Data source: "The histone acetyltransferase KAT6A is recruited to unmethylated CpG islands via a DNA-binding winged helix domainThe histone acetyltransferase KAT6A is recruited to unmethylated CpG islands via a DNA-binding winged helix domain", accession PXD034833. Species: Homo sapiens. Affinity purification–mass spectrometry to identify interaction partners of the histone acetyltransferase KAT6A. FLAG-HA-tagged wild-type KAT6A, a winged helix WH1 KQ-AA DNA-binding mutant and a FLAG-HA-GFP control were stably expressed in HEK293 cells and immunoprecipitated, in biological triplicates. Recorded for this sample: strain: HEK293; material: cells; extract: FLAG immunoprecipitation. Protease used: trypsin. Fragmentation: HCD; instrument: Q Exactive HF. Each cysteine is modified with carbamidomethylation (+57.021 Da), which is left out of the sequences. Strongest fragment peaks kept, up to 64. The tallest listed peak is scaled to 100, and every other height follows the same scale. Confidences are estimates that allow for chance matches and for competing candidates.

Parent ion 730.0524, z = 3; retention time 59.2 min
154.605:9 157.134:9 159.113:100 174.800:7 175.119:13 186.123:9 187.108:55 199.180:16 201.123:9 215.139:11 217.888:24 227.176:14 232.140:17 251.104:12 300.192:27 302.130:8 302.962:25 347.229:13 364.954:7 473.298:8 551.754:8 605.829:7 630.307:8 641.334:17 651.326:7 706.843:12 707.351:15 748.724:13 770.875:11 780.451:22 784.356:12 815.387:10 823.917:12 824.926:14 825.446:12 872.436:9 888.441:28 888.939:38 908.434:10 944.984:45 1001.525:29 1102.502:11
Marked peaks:
159.113  a(2)
187.108  b(2)
944.984  y(15)++
888.939  y(14)++ iso1
1001.525  y(16)++
888.441  y(14)++
300.192  b(3)
199.180  int IL-CO
227.176  int IL
347.229  y(3)
823.917  y(13)++
201.123  int IS
605.829  y(10)++
Peptide call: SVILECLYHQNDKQISIK [90%]
Formula: C96H158N26O30S; Theoretical neutral mass: 2187.1358 Da; Share of listed intensity explained: 53%; Bonds covered: 6 of 17; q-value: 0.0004; From protein: Histone acetyltransferase KAT6A (KAT6A, Q92794); Organism: Homo sapiens; Precursor neutral mass: 2187.135 Da